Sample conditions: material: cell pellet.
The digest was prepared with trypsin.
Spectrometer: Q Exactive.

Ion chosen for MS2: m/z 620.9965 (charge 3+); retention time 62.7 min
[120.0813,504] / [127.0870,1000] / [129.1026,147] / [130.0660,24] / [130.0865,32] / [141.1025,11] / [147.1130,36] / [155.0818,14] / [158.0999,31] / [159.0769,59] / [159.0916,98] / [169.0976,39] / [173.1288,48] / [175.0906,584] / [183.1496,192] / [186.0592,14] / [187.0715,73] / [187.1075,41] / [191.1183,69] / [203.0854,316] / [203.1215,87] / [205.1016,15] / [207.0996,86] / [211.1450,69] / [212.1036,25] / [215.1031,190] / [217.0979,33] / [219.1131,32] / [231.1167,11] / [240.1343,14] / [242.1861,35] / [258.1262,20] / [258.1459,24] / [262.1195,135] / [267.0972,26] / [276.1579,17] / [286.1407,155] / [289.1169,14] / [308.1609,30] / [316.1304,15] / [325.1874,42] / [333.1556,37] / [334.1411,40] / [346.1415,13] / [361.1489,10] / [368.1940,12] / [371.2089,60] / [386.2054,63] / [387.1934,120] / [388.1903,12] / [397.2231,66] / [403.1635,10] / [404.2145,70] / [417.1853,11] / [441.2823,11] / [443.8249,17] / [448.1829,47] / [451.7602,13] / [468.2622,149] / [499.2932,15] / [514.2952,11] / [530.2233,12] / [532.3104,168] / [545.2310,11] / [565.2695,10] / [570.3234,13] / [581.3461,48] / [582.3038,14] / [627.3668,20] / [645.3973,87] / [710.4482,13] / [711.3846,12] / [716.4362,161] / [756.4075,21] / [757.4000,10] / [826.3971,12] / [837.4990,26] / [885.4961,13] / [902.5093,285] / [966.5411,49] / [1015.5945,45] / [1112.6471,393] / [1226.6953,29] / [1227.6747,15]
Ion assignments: 147.1130 y1 +K | 276.1579 y2 +E | 404.2145 y3 +Q | 532.3104 y4 +K | 645.3973 y5 +L | 716.4362 y6 +A | 902.5093 y7 +W | 451.7602 y7++ | 1015.5945 y8 +I | 1112.6471 y9 +P | 1226.6953 y10 +N | 203.0854 b2 +AM | 417.1853 b4 +VD | 129.1026 y1-H2O | 130.0865 y1-NH3 | 258.1459 y2-H2O | 130.0660 y2-NH3++ | 386.2054 y3-H2O | 387.1934 y3-NH3 | 514.2952 y4-H2O | 885.4961 y7-NH3 | 499.2932 y8-H2O++ | 175.0906 a2 | 159.0769 int(DA-CO) | 183.1496 int(PI-CO) | 187.0715 int(DA) | 187.1075 int(VD-CO) | 191.1183 int(AF-CO) | 203.1215 int(MV-CO) | 211.1450 int(PI) | 212.1036 int(NP) | 215.1031 int(VD) | 219.1131 int(AF) | 231.1167 int(MV) | 242.1861 int(LK) | 258.1262 int(WA) | 262.1195 int(FN) | 286.1407 int(VDA) | 325.1874 int(NPI) | 333.1556 int(AFN) | 334.1411 int(DAF) | 346.1415 int(MVD) | 371.2089 int(IWA) | 397.2231 int(PIW) | 441.2823 int(ALKQ) | 448.1829 int(DAFN) | 468.2622 int(PIWA) | 581.3461 int(PIWAL) | 120.0813 imm(F) | 159.0916 imm(W)
Candidate: AMVDAFNPIWALKQEK
Confidence in the match: secure
Modified residues: none | Monoisotopic mass: 1859.9604 Da | Precursor error: +3.9 ppm | Share of listed intensity explained: 75% | Cleavages seen: 12 of 15 | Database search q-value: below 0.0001 | Protein match: Glutamate dehydrogenase (HMPREF9195_02299, A0AA87NKC4) | Protein positions: 380-395 | Residues whose order the peaks leave open: A1-M2, V3-D4, A5-F6